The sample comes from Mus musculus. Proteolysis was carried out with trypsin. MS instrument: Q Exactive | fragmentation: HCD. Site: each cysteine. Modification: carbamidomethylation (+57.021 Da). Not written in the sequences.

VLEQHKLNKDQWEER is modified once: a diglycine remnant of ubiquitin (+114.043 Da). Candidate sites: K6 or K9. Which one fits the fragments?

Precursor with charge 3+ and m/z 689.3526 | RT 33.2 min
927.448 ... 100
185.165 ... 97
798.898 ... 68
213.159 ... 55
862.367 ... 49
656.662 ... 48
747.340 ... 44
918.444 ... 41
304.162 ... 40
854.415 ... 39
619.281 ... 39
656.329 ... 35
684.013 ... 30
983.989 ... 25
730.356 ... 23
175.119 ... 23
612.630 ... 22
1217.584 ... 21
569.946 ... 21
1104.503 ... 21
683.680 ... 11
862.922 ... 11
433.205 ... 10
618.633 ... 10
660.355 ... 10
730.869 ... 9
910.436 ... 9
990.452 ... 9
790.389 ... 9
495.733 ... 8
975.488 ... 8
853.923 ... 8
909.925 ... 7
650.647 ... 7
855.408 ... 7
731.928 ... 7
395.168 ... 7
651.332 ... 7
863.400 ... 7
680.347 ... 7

The modification is placed on K6, which gives VLEQHK[GG]LNKDQWEER. With the modification on K6 there is a fit to y7++ at 495.733, y7+ at 990.452 and y9+ at 1217.584; with it on K9 there is not.

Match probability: 99%
Labelled peaks:
- y13++, 927.448
- a2+, 185.165
- y11++, 798.898
- b2+, 213.159
- y6+, 862.367
- y14+++ iso1, 656.662
- y5+, 747.340
- y13-H2O++, 918.444
- y2+, 304.162
- y12-NH3++, 854.415
- y4+, 619.281
- y14+++, 656.329
- y14++, 983.989
- y10++, 730.356
- y1+, 175.119
- y9+, 1217.584
- y8+, 1104.503
- precursor-NH3+++, 683.680
- y12++, 862.922
- y3+, 433.205
- y13+++, 618.633
- b10++, 660.355
- y7+, 990.452
- y11-NH3++, 790.389
- y7++, 495.733
- y14-NH3++, 975.488
- y12-H2O++, 853.923
- int(EQH), 395.168